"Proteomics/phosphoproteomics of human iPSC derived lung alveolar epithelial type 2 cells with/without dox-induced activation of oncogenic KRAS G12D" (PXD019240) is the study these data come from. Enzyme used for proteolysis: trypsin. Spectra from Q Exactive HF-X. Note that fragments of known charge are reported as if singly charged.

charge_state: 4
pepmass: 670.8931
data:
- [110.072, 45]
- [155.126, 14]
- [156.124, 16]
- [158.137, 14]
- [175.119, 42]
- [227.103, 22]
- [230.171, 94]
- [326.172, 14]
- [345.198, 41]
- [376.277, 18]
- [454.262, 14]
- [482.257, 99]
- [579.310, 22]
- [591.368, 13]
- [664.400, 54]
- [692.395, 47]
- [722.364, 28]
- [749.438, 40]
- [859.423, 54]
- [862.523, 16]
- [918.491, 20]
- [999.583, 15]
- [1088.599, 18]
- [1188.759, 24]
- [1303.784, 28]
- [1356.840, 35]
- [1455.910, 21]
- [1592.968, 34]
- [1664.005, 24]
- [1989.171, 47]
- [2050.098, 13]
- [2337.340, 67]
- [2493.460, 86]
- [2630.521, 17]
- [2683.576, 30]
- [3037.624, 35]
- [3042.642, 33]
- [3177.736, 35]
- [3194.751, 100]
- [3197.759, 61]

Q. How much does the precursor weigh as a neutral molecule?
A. Neutral mass: 2679.543 Da; formula: (m/z − 1.00728) × 4.

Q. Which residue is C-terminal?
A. Lysine, K.

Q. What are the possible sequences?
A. (+229.16)-DHPLPEVAHVK(+229.16)HLSASQK(+229.16) (confidence 0.99)

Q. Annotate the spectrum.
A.
- imm H, 110.072
- whole tag, 230.171
- internal-PEV, 326.172
- b1, 345.198
- y1, 376.277
- a2, 454.262
- b2, 482.257
- b3, 579.310
- y3, 591.368
- a4, 664.400
- b4, 692.395
- y5, 749.438
- y6, 862.523
- b6, 918.491
- y7, 999.583
- b8, 1088.599
- y8, 1356.840
- y9, 1455.910
- y10, 1592.968
- y11, 1664.005
- y14, 1989.171